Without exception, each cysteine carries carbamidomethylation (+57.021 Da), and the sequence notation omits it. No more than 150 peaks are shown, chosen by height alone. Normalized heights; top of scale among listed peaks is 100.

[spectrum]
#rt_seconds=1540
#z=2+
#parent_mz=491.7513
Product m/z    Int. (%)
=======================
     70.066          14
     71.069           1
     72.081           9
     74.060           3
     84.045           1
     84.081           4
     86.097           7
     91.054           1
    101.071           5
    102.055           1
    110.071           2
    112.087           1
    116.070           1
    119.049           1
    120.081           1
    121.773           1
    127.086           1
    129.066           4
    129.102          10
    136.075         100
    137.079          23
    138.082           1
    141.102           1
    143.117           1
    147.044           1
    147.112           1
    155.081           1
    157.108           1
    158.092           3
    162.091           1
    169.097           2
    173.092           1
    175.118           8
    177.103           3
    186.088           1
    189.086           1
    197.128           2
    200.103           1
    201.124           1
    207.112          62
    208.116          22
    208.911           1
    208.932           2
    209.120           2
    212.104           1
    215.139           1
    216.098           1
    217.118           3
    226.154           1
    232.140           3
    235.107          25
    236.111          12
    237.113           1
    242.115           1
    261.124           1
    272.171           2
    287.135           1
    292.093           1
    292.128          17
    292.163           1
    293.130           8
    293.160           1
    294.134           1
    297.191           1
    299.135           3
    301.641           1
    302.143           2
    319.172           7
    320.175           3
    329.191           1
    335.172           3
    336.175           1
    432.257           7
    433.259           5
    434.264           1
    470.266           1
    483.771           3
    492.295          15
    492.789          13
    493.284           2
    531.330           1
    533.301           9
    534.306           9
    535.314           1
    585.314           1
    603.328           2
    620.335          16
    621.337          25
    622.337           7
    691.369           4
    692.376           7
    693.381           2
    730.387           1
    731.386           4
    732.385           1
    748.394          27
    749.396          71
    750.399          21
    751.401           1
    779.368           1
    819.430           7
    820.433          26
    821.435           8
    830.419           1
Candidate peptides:
1) YAGASTISGR (confident, 99%)
Mods: none
Chemical formula: C41H67N13O15
Precursor mass error: +0.1 ppm
Protein's organism: Amycolatopsis mediterranei
Residues whose order the peaks leave open: none
Peak labels: immonium T (74.060) | immonium L/I (86.097) | int(AG-CO) (101.071) | immonium R-NH3 (112.087) | int(AG) (129.066) | immonium Y (136.075) | immonium Y isotope (137.079) | immonium Y 2nd isotope (138.082) | y1-H2O (157.108) | y1-NH3 (158.092) | y1 (175.118) | int(ST) (189.086) | int(TI-H2O) (197.128) | int(AGA) (200.103) | int(IS) (201.124) | a2 (207.112) | a2 isotope (208.116) | a2 2nd isotope (209.120) | int(TI) (215.139) | int(GAS) (216.098) | y2 (232.140) | b2 (235.107) | int(AGAS) (287.135) | b3 (292.128) | y3-NH3 (302.143) | y3 (319.172) | y3 isotope (320.175) | y4 (432.257) | y5 (533.301) | y6 (620.335) | y7 (691.369) | y8-H2O (730.387) | y8 (748.394) | y9 (819.430)

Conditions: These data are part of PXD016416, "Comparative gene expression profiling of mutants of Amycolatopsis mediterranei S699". Organism of origin: Amycolatopsis mediterranei S699. Experimental condition: material: cells. The digesting enzyme was trypsin. The data come from Q Exactive.